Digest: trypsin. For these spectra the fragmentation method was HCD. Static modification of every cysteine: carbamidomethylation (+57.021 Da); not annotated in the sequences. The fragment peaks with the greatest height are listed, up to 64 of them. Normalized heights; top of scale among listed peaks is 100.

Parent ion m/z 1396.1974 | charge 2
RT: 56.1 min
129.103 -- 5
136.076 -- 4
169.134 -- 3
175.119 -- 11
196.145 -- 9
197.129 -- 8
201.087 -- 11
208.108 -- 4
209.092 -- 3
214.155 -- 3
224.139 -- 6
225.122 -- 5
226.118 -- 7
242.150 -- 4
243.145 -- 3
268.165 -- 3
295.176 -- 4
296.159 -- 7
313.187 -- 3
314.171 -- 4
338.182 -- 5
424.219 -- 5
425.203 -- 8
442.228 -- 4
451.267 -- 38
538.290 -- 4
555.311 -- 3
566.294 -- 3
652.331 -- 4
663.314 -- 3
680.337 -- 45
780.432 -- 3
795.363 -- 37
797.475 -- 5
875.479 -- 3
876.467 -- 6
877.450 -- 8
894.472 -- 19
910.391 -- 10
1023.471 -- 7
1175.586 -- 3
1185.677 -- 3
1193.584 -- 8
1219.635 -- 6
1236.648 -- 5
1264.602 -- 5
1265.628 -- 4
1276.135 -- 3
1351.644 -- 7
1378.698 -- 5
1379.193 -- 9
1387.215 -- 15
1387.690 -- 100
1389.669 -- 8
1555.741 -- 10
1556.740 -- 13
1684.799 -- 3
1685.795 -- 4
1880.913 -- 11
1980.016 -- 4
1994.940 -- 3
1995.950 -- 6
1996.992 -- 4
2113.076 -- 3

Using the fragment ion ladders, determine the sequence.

From precursor m/z 1396.1974 and charge 2+, the neutral mass comes to 2790.380 Da.

y ions in order from the C-terminus, measured from water plus a proton (19.018):
y1 175.119: +156.101 = R
y2 338.182: +163.063 = Y
y3 451.267: +113.085 = L/I
y4 566.294: +115.027 = D
y5 680.337: +114.043 = N
y6 795.363: +115.026 = D
y7 910.391: +115.028 = D
y8 1023.471: +113.080 = L/I
y10 1193.584: +170.113 = a gap that may be A + V, or G + L/I (this step gives no order)
y11 1264.602: +71.018 = A
y12 1351.644: +87.042 = S
y14 1555.741: +204.097 = a gap that may be F + G (this step gives no order)
y15 1684.799: +129.058 = E
y17 1880.913: +196.114 = a gap that may be P + V (this step gives no order)
y18 1994.940: +114.027 = N
Interval from the last y ion to the full peptide (MH+): 796.45 = residues left unassigned

b ladder as read from the N-terminus, with a proton (1.007) as the base:
b2 242.150: +241.143 = a gap that may be L/I + Q (this step gives no order)
b3 313.187: +71.037 = A
b4 442.228: +129.041 = E
b5 555.311: +113.083 = L/I
b? 1236.648: +681.337 = residues left unassigned

Joining the ladders at b 555.311 and y 1994.940: 242.14 = a gap that may be E + L/I, or K + N (this step gives no order)

Sequence with mass gaps: <241.143>AEL<242.14>N<196.114>E<204.097>SA<170.113>LDDNDLYR. I and L are not distinguished.

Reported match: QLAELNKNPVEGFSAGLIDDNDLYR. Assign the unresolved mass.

QL weighs 241.143, for the gap of 241.143.
NK weighs 242.138, for the gap of 242.14.
PV weighs 196.121, for the gap of 196.114.
GF weighs 204.090, for the gap of 204.097.
GL weighs 170.106, for the gap of 170.113.
Whole peptide: calculated 2790.382 Da, measured 2790.380.

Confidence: very strong
Assignments: 136.076 immonium Y; 169.134 internal PV-28; 175.119 y(1); 197.129 internal PV; 201.087 internal AE; 214.155 a(2); 224.139 b(2)-18; 225.122 b(2)-17; 242.150 b(2); 243.145 internal NK; 295.176 b(3)-18; 296.159 b(3)-17; 313.187 b(3); 314.171 internal LAE; 338.182 y(2); 424.219 b(4)-18; 425.203 b(4)-17; 442.228 b(4); 451.267 y(3); 538.290 b(5)-17; 555.311 b(5); 566.294 y(4); 652.331 b(6)-17; 663.314 y(5)-17; 680.337 y(5); 780.432 b(7)-17; 795.363 y(6); 894.472 b(8)-17; 910.391 y(7); 1023.471 y(8); 1175.586 y(21)^2; 1193.584 y(10); 1219.635 b(11)-17; 1236.648 b(11); 1264.602 y(11); 1351.644 y(12); 1387.690 p-17^2; 1555.741 y(14); 1556.740 y(14) M+1; 1684.799 y(15); 1685.795 y(15) M+1; 1880.913 y(17); 1980.016 b(19)-17; 1994.940 y(18); 1995.950 y(18) M+1